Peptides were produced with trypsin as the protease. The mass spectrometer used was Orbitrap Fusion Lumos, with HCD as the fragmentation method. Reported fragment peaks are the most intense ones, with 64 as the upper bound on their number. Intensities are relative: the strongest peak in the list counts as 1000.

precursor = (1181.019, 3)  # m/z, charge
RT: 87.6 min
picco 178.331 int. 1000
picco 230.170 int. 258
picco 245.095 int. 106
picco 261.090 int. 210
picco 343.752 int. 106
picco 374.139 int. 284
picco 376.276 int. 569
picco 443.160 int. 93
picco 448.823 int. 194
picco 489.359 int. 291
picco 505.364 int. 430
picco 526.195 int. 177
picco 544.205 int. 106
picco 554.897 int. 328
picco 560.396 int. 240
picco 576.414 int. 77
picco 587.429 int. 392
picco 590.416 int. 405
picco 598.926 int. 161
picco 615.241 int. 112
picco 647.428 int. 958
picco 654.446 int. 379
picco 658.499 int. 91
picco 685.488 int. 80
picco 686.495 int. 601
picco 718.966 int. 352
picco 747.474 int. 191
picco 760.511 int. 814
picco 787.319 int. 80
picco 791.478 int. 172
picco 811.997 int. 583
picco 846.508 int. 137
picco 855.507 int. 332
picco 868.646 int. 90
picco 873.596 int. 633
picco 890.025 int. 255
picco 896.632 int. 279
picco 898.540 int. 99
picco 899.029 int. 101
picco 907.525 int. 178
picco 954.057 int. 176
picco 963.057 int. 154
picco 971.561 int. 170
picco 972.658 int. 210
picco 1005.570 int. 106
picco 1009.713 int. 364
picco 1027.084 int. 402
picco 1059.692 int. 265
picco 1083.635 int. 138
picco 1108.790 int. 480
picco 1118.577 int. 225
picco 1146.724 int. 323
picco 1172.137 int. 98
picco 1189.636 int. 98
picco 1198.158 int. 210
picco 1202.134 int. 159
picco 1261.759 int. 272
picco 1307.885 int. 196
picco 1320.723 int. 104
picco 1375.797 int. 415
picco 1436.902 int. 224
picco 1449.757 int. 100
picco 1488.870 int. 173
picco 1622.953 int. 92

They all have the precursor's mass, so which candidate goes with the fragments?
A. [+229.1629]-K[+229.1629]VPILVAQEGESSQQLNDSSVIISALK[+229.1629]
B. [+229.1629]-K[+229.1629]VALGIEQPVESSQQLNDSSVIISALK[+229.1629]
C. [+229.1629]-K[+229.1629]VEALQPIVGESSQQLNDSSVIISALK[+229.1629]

Best fit: A

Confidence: 0.99
Labelled peaks: 376.276: y1 | 489.359: y2 | 560.396: y3 | 647.428: y4 | 760.511: y5 | 873.596: y6 | 972.658: y7 | 1059.692: y8 | 1146.724: y9 | 1261.759: y10 | 1375.797: y11 | 1488.870: y12 | 587.429: b1 | 686.495: b2 | 343.752: b2++ | 896.632: b4 | 448.823: b4++ | 1009.713: b5 | 505.364: b5++ | 1108.790: b6 | 554.897: b6++ | 590.416: b7++ | 1307.885: b8 | 654.446: b8++ | 1436.902: b9 | 718.966: b9++ | 747.474: b10++ | 811.997: b11++ | 855.507: b12++ | 899.029: b13++ | 963.057: b14++ | 1027.084: b15++ | 1083.635: b16++ | 1198.158: b18++ | 907.525: y15-H2O++ | 846.508: b12-H2O++ | 890.025: b13-H2O++ | 954.057: b14-H2O++ | 1189.636: b18-NH3++ | 658.499: a2 | 230.170: cleaved tag